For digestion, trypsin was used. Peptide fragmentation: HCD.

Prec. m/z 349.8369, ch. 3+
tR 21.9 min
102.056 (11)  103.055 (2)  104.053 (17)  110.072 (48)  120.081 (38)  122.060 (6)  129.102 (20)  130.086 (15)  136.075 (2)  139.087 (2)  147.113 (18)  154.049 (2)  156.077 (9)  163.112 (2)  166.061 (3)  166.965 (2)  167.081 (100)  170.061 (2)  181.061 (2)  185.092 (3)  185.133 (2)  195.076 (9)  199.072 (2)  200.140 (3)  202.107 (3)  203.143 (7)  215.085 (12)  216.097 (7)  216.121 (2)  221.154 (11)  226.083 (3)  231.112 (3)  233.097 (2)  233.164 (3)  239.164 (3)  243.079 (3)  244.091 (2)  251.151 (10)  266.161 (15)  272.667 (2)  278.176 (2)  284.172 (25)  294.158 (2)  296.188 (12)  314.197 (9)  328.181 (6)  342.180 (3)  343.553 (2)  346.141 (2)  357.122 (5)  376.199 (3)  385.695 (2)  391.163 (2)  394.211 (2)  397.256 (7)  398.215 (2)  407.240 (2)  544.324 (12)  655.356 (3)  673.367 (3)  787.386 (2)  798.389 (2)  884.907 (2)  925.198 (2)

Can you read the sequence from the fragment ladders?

Charge 3+ and m/z 349.8369 put the neutral mass of the precursor at 1046.489 Da.

y ladder (C-terminus first), start = water + proton (19.018):
y1 147.113: +128.095 = K
y2 284.172: +137.059 = H
y3 397.256: +113.084 = L/I
y4 544.324: +147.068 = F
y5 673.367: +129.043 = E
Last y ion to whole peptide (MH+): 374.13 = an unread stretch

Combined: <374.13>EFLHK. These steps give only the mass of each gap. Read L as L or I.

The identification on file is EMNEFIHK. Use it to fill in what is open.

The gap of 374.13 is EMN, calculated 374.126.
Total: 1046.486 Da calculated, 1046.489 Da from the precursor.

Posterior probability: 99%
Ions assigned:
  147.11 y1
  284.17 y2
  397.26 y3
  544.32 y4
  272.67 y4²⁺
  673.37 y5
  394.21 y6²⁺
  129.10 y1-H2O
  130.09 y1-NH3
  266.16 y2-H2O
  655.36 y5-H2O
  328.18 y5-H2O²⁺
  385.70 y6-NH3²⁺
  243.08 b2-H2O
  357.12 b3-H2O
  102.06 a1
  233.10 a2
  216.10 int NE-CO
  226.08 int NE-H2O
  244.09 int NE
  251.15 int IH
  391.16 int NEF
  104.05 immonium M
  110.07 immonium H
  120.08 immonium F